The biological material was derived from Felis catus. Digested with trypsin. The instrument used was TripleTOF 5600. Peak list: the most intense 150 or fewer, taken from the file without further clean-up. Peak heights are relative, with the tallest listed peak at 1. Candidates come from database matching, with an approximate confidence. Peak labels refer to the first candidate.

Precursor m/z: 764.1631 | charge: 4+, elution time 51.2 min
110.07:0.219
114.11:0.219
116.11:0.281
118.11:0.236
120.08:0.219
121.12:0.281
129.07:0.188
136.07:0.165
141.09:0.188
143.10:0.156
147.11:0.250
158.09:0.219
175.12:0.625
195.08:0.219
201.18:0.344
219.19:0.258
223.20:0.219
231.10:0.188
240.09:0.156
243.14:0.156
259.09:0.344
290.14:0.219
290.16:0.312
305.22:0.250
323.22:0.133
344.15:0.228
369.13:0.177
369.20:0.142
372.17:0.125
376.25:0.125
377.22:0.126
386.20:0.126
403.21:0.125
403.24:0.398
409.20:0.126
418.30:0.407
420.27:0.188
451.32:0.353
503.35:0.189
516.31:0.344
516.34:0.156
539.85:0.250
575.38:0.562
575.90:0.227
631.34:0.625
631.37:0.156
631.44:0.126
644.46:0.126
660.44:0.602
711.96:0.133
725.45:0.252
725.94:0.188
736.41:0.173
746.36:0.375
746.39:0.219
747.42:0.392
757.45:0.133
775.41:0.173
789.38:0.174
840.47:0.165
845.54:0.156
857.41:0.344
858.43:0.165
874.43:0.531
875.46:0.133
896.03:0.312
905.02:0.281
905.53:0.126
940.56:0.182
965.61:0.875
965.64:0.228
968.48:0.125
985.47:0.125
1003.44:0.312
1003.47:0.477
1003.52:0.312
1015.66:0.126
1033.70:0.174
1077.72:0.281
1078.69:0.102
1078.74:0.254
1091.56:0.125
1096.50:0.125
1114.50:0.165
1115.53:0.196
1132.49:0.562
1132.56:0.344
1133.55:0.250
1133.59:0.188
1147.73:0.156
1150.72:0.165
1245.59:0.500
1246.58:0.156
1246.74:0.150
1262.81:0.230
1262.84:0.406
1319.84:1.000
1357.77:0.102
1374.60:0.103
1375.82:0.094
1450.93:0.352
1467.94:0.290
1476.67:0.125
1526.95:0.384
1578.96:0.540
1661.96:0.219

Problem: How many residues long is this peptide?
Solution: It has 21 residues.

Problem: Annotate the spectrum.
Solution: 175.12 = y1+ +R, 290.14 = y2+ +D, 403.24 = y3+ +L, 516.31 = y4+ +I, 631.34 = y5+ +D, 746.36 = y6+ +D, 874.43 = y7+ +Q, 1003.47 = y8+ +E, 1132.49 = y9+ +E, 1245.59 = y10+ +I, 418.30 = b1+ +(itraq8)-L, 965.61 = b3+ +K(itraq8)D, 1078.69 = b4+ +I, 539.85 = b4++, 575.38 = b5++ +A, 1262.84 = b6+ +L, 1319.84 = b7+ +G, 660.44 = b7++, 725.94 = b8++ +M, 1578.96 = b9+ +Q, 905.02 = b11++ +TE, 386.20 = y3-NH3+, 857.41 = y7-NH3+, 985.47 = y8-H2O+, 1114.50 = y9-H2O+, 1661.96 = b10-H2O+, 896.03 = b11-H2O++, 243.14 = int EI, 259.09 = int EE, 372.17 = int EIE, 114.11 = tag reporter, 116.11 = tag reporter, 118.11 = tag reporter, 121.12 = tag reporter, 905.53 = b11++ isotope

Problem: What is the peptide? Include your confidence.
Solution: {"(itraq8)-LK(itraq8)DIALGMQTEIEEQDDILDR": "almost certain, 99%"}

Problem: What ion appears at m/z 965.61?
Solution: Assignment for m/z 965.61: b3+, i.e. the first 3 residues (LKD), charge 1+.

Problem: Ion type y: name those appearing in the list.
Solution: y1, y2, y3, y4, y5, y6, y7, y8, y9 and y10.

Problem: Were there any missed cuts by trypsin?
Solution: Cleavage was missed after K2, for a total of 1.

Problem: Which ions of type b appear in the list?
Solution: b1, b3, b4, b5, b6, b7, b8, b9 and b11.